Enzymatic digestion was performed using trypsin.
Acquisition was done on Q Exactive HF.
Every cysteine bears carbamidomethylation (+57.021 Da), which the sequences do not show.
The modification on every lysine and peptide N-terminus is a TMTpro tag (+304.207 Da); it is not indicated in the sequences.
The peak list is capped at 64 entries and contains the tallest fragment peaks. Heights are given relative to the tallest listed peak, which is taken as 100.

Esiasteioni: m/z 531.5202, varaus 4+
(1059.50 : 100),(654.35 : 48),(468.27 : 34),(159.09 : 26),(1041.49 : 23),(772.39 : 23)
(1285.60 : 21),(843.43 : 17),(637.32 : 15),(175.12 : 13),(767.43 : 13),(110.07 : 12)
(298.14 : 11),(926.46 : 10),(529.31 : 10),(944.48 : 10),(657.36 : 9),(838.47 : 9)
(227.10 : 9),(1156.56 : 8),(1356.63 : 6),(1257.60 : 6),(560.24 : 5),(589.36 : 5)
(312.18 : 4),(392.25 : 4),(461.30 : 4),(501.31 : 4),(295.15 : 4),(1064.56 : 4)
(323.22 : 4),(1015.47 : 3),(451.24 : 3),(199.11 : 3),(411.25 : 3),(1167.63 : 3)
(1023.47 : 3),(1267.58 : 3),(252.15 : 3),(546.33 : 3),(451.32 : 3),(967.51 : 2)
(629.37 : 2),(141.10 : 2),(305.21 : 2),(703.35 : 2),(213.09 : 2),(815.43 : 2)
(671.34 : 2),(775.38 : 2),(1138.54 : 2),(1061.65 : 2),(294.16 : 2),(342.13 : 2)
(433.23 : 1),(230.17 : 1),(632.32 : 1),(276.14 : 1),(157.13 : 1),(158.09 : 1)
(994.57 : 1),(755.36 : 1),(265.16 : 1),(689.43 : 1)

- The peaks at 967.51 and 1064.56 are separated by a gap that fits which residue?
  The two peaks differ by 97.05; this matches proline (P), residue mass 97.05.

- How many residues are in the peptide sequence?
  A total of 16 residues.

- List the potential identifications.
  {"SHQDATDPEALWGVHR": 0.99}

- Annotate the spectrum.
  - 175.12: y1
- 312.18: y2
- 411.25: y3
- 468.27: y4
- 654.35: y5
- 767.43: y6
- 838.47: y7
- 967.51: y8
- 1064.56: y9
- 392.25: b1
- 529.31: b2
- 265.16: b2++
- 657.36: b3
- 772.39: b4
- 843.43: b5
- 944.48: b6
- 1059.50: b7
- 1156.56: b8
- 1285.60: b9
- 1356.63: b10
- 158.09: y1-NH3
- 295.15: y2-NH3
- 451.24: y4-NH3
- 637.32: y5-NH3
- 632.32: y11-NH3++
- 755.36: b4-NH3
- 926.46: b6-H2O
- 1041.49: b7-H2O
- 1138.54: b8-H2O
- 1267.58: b9-H2O
- 501.31: a2
- 629.37: a3
- 815.43: a5
- 1257.60: a9
- 199.11: int(PE-CO)
- 213.09: int(DP)
- 227.10: int(PE)
- 294.16: int(GVH)
- 298.14: int(PEA)
- 342.13: int(DPE)
- 110.07: imm(H)
- 159.09: imm(W)
- 305.21: cleaved tag